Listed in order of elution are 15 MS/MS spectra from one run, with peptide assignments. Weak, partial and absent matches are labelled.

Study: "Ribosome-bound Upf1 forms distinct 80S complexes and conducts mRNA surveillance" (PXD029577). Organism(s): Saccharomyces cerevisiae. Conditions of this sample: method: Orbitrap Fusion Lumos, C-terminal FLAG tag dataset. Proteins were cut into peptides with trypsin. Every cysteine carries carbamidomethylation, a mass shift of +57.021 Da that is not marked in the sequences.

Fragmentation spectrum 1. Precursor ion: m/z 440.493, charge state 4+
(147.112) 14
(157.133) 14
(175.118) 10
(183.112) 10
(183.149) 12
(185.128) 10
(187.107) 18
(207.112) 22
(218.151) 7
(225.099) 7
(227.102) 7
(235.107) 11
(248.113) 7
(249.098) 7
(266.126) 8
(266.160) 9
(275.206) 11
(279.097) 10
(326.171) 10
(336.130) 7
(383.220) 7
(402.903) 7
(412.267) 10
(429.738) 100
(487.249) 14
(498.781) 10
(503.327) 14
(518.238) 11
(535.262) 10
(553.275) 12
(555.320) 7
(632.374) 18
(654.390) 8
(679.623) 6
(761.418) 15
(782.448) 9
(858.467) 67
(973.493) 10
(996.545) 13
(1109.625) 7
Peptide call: QHSLSPLDVQEIHKK (very strong)
Fragment annotation: 147.112 is y1, 996.545 is y8, 553.275 is b5, 275.206 is y2, 535.262 is b5-H2O, 412.267 is y3, 498.781 is y8++, 326.171 is internal PLD, 782.448 is y6, 654.390 is y5, 266.126 is b2, 402.903 is y10+++, 383.220 is y6-NH3++, 248.113 is b2-H2O, 336.130 is b3-NH3, 1109.625 is y9, 249.098 is b2-NH3, 555.320 is y9++

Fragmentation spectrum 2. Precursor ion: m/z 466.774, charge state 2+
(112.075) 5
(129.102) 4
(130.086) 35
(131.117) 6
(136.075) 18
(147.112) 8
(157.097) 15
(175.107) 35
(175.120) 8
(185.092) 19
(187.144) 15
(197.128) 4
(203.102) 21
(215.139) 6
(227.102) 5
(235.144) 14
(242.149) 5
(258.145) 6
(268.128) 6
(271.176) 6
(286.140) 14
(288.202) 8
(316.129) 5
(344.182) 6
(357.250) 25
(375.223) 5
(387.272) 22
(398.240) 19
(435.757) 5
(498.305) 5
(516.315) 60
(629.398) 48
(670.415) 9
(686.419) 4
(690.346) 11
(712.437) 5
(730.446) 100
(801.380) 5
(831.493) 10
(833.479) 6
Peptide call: TTTLEVLR (very strong)
Fragment annotation: 730.446 is y6, 516.315 is y4, 629.398 is y5, 175.107 is a2, 387.272 is y3, 203.102 is b2, 185.092 is b2-H2O, 187.144 is internal TL-CO, 286.140 is b3-H2O, 831.493 is y7, 175.120 is y1, 288.202 is y2, 215.139 is internal TL, 271.176 is y2-NH3, 344.182 is internal TLE, 498.305 is y4-H2O, 712.437 is y6-H2O, 197.128 is internal TL-H2O

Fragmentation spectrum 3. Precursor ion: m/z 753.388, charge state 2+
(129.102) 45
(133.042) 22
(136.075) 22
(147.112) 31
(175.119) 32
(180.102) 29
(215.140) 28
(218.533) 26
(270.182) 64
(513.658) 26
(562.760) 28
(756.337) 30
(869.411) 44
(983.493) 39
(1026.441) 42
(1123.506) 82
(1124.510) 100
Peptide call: VGILPSSSTDDVTSK (strong)
Fragment annotation: 1124.510 is y11 iso1, 1123.506 is y11, 270.182 is b3, 129.102 is a2, 1026.441 is y10, 147.112 is y1

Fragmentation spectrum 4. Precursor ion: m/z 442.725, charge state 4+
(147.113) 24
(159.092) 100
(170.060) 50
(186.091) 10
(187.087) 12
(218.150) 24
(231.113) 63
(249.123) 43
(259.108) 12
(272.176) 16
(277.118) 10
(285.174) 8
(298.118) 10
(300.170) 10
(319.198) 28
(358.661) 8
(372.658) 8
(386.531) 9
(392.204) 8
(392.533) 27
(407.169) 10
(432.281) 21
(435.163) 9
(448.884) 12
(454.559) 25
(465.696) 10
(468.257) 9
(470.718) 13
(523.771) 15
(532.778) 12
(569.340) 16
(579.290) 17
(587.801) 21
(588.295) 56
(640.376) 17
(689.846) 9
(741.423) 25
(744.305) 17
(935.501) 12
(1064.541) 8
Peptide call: EFLWQEGHTAHLTAK (very strong)
Fragment annotation: 159.092 is imm(W), 588.295 is y11-NH3++, 249.123 is a2, 319.198 is y3, 741.423 is y7, 147.113 is y1, 218.150 is y2, 432.281 is y4, 587.801 is y11-H2O++, 640.376 is y6, 272.176 is internal LW-CO, 569.340 is y5, 523.771 is y10-H2O++, 532.778 is y10++, 935.501 is y9, 259.108 is b2-H2O, 300.170 is internal LW, 277.118 is b2, 689.846 is y12++, 468.257 is y9++, 285.174 is y5++, 1064.541 is y10

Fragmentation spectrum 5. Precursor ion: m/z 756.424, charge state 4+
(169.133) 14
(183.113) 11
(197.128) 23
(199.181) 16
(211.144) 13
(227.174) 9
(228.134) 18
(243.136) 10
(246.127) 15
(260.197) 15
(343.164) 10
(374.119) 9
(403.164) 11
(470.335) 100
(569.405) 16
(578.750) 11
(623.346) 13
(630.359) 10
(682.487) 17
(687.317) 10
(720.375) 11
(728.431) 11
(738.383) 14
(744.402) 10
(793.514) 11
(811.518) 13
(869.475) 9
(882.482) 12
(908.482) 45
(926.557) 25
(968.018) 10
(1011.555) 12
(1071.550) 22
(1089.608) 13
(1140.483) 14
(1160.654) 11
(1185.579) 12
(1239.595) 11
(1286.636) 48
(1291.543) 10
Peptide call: LNDEEIKKPTDGKPVVVAYDELVPLIK (strong)
Fragment annotation: 470.335 is y4, 926.557 is y8, 228.134 is b2, 682.487 is y6, 569.405 is y5, 260.197 is y2, 1089.608 is y9, 811.518 is y7, 882.482 is b16++, 1160.654 is y10, 793.514 is y7-H2O, 343.164 is b3, 630.359 is y11++, 374.119 is internal DEE
Probable co-eluting peptide: IITNYGIDSFTLR/2 at m/z 756.91, with 227.174 is b2, 738.383 is y6, 908.482 is y8, 1071.550 is y9, 1286.636 is y11

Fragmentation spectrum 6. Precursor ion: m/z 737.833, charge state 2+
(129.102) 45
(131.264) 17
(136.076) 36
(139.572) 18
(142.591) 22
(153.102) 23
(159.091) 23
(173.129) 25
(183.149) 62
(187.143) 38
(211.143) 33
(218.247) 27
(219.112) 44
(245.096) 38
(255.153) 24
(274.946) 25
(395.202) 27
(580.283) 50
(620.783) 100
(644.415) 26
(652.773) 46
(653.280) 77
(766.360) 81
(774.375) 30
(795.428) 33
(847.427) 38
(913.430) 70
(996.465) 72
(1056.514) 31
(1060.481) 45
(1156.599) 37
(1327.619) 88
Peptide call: GIPM[Oxidation]M[Oxidation]FWANYGR (very strong)
Fragment annotation: 620.783 is y10-CH4SO++, 766.360 is y6, 996.465 is y8-CH4SO, 913.430 is y7, 580.283 is y5, 652.773 is y10++, 136.076 is imm(Y), 395.202 is y3, 159.091 is imm(W), 153.102 is b2-H2O

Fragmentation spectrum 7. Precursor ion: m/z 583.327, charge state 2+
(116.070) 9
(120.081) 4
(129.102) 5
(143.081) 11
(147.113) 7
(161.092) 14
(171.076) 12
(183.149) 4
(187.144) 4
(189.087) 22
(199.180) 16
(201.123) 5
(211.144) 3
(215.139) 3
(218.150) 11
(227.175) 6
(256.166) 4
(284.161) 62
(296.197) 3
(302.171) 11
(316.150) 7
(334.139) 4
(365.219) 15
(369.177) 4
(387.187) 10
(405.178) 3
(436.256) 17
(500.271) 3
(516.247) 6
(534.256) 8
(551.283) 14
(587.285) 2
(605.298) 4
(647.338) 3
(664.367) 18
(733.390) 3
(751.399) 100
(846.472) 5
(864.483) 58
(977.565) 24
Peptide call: STLLSLDAFAK (very strong)
Fragment annotation: 751.399 is y7, 284.161 is b3-H2O, 864.483 is y8, 977.565 is y9, 189.087 is b2, 664.367 is y6, 436.256 is y4, 199.180 is internal LL-CO, 365.219 is y3, 551.283 is y5, 161.092 is a2, 171.076 is b2-H2O, 302.171 is b3, 218.150 is y2, 387.187 is internal SLDA, 534.256 is y5-NH3, 316.150 is internal SLD, 147.113 is y1, 227.175 is internal LL, 201.123 is y2-NH3, 846.472 is y8-H2O, 129.102 is y1-H2O, 334.139 is internal DAF, 120.081 is imm(F), 187.144 is internal TL-CO, 733.390 is y7-H2O, 405.178 is internal DAFA, 215.139 is internal TL, 647.338 is y6-NH3

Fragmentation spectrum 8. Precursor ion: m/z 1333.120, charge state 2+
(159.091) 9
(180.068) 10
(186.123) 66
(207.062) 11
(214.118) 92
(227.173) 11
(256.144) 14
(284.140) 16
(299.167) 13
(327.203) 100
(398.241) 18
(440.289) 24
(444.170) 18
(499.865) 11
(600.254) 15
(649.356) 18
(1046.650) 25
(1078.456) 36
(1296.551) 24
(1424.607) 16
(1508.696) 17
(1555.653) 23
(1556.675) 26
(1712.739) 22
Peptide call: NVILAPWCGVMECEEDIKESSAK (strong)
Fragment annotation: 327.203 is b3, 214.118 is b2, 186.123 is a2, 440.289 is b4, 1555.653 is y13, 649.356 is y6, 444.170 is internal PWC, 284.140 is internal PW, 1424.607 is y12, 256.144 is internal PW-CO, 227.173 is internal IL, 159.091 is imm(W)

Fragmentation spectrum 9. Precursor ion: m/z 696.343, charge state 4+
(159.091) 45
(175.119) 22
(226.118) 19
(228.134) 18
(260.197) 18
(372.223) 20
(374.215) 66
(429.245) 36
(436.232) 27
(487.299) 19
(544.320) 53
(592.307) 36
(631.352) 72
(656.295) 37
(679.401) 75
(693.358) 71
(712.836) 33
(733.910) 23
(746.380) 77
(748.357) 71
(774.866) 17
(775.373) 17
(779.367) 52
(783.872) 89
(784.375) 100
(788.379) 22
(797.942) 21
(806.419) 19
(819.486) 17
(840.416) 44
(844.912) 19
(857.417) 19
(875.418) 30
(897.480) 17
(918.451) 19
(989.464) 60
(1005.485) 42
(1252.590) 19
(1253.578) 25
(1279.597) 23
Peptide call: GAVHALDDPNVYHWICQLTYGPQK (strong)
Fragment annotation: 693.358 is y6, 779.367 is b8, 159.091 is imm(W), 592.307 is y5, 429.245 is y4, 436.232 is b5, 372.223 is y3, 844.912 is b15++, 1252.590 is b12, 228.134 is b3
Probable co-eluting peptide: DKASLNDDSLHDLAALLNEDSGIAQR/4 at m/z 696.10, with 175.119 is y1, 374.215 is y3, 487.299 is y4, 544.320 is y5, 631.352 is y6, 746.380 is y7, 875.418 is y8, 989.464 is y9

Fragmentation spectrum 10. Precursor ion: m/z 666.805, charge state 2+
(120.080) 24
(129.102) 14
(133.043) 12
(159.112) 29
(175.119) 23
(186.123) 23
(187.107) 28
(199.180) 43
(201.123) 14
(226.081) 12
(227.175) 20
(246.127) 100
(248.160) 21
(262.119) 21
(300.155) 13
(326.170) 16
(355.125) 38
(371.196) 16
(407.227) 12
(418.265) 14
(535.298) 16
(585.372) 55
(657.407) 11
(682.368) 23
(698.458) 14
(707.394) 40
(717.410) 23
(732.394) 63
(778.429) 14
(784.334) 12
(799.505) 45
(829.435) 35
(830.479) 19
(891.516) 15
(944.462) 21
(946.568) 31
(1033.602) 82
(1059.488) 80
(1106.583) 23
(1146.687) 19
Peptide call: CIDDFFFNVR (very strong)
Fragment annotation: 246.127 is a2, 1059.488 is y8, 829.435 is y6, 120.080 is imm(F), 682.368 is y5, 175.119 is y1, 944.462 is y7, 535.298 is y4, 133.043 is a1
Probable co-eluting peptide: SVISFTLPVITR/2 at m/z 666.90, with 187.107 is b2, 585.372 is y5, 698.458 is y6, 799.505 is y7, 946.568 is y8, 1033.602 is y9, 1146.687 is y10

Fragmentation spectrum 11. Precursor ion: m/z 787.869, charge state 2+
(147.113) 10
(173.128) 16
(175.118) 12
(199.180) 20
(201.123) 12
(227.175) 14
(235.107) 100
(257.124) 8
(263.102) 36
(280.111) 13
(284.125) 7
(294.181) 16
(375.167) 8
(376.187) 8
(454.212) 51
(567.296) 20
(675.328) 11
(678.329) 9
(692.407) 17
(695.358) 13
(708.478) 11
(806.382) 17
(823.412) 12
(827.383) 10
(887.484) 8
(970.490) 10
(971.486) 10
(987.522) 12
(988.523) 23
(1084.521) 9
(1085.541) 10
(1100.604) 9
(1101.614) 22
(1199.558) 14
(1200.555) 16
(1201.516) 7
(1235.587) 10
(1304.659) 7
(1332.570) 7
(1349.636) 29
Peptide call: DFLDNFQQICFK (very strong)
Fragment annotation: 235.107 is a2, 454.212 is y3, 263.102 is b2, 567.296 is y4, 806.382 is y6-NH3, 294.181 is y2, 1200.555 is y9 iso1, 1199.558 is y9, 695.358 is y5, 823.412 is y6, 971.486 is y7 iso1, 970.490 is y7, 147.113 is y1, 678.329 is y5-NH3, 1084.521 is y8, 376.187 is b3, 257.124 is internal QQ

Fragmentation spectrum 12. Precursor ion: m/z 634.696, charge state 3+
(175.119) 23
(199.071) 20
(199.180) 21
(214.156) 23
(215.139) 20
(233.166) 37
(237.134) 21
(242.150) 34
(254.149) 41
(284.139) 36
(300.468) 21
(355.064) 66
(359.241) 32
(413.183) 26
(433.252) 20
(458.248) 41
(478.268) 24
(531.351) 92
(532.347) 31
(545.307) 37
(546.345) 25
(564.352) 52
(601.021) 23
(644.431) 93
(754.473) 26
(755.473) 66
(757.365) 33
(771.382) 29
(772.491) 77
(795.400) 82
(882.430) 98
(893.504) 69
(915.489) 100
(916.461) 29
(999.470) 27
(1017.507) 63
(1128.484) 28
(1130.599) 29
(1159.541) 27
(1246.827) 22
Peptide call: LFKPWEDTLQLGTLIK (strong)
Fragment annotation: 644.431 is y6, 531.351 is y5, 772.491 is y7, 755.473 is y7-NH3, 1017.507 is b8, 233.166 is a2, 916.461 is b7, 1130.599 is b9, 754.473 is y7-H2O, 413.183 is internal PWE

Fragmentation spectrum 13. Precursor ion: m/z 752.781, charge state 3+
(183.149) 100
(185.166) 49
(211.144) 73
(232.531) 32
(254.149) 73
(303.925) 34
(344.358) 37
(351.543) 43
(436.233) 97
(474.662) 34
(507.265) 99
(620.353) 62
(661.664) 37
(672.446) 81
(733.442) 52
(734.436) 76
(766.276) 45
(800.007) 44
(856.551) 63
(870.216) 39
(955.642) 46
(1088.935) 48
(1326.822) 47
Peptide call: LVPLPICHANSVVALTGLLIR (weak)
Fragment annotation: 672.446 is y6, 856.551 is y8, 185.166 is a2, 1326.822 is y13, 955.642 is y9

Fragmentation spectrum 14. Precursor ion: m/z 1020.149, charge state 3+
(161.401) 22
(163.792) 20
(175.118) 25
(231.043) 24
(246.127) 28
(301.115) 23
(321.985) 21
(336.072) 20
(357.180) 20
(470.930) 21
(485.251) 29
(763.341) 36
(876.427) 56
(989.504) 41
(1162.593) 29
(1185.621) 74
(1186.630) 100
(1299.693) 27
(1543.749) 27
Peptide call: EALGSM[Oxidation]GNDAPLACLNENPVLLYDYFR (strong)
Fragment annotation: 1186.630 is y9 iso1, 1185.621 is y9, 876.427 is y6, 989.504 is y7, 763.341 is y5, 485.251 is y3, 1299.693 is y10, 175.118 is y1, 301.115 is internal NDA

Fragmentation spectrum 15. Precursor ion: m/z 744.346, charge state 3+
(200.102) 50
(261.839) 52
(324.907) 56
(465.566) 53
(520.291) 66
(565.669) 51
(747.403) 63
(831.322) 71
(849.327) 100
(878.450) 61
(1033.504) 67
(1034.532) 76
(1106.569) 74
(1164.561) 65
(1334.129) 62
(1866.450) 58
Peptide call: QAFDEEEYIDLMNIIMEK (strong)
Fragment annotation: 849.327 is b7, 1106.569 is y9, 831.322 is b7-H2O, 747.403 is y6, 878.450 is y7, 200.102 is b2